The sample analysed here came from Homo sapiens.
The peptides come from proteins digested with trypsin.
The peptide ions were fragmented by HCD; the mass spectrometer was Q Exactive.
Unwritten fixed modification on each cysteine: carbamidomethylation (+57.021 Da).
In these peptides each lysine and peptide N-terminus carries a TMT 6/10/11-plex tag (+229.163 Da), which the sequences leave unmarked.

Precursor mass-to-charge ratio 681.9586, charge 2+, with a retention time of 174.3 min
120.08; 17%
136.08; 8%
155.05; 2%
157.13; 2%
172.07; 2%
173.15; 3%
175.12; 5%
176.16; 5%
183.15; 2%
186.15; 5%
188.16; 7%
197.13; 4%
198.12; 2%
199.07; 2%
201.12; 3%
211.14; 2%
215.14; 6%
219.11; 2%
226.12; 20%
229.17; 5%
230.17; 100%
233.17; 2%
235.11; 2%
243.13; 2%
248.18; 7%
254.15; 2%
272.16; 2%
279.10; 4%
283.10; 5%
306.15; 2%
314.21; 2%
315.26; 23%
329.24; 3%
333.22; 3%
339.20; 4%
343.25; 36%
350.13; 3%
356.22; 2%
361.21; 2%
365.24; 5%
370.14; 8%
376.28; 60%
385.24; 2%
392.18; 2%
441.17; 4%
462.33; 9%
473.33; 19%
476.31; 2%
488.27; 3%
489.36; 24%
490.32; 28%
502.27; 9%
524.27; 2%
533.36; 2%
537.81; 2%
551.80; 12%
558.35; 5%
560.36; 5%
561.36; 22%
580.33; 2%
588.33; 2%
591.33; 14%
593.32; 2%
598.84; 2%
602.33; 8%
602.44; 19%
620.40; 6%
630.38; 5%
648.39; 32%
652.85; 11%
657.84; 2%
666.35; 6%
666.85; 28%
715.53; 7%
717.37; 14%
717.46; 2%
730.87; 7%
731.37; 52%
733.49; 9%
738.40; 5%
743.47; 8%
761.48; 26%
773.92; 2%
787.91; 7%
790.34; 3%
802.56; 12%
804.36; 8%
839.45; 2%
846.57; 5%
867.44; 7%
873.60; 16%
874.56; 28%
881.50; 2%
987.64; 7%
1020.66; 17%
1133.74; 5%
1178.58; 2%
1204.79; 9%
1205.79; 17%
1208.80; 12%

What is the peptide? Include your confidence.
LFASLLIK - probable

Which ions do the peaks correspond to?
- y1, 376.28
- y2, 489.36
- y3, 602.44
- y4, 715.53
- y5, 802.56
- y6, 873.60
- y7, 1020.66
- b1, 343.25
- b2, 490.32
- b3, 561.36
- b4, 648.39
- b5, 761.48
- b6, 874.56
- b7, 987.64
- b4-H2O, 630.38
- b5-H2O, 743.47
- a1, 315.26
- a2, 462.33
- a3, 533.36
- a4, 620.40
- a5, 733.49
- a6, 846.57
- int. SL, 201.12
- int. FA, 219.11
- int. ASL-H2O, 254.15
- int. ASL, 272.16
- int. FAS, 306.15
- int. SLL, 314.21
- int. ASLL, 385.24
- Imm-F, 120.08
- cleaved tag, 230.17

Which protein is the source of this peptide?
Brefeldin A-inhibited guanine nucleotide-exchange protein 2 (ARFGEF2, Q9Y6D5), residues 1545 to 1552 (not unique: other genes encoding it, 1).

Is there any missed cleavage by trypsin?
Count: 0.

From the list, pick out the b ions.
b1, b2, b3, b4, b5, b6 and b7.

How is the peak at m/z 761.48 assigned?
m/z 761.48 represents b5, namely the first 5 residues (LFASL), charge 1+.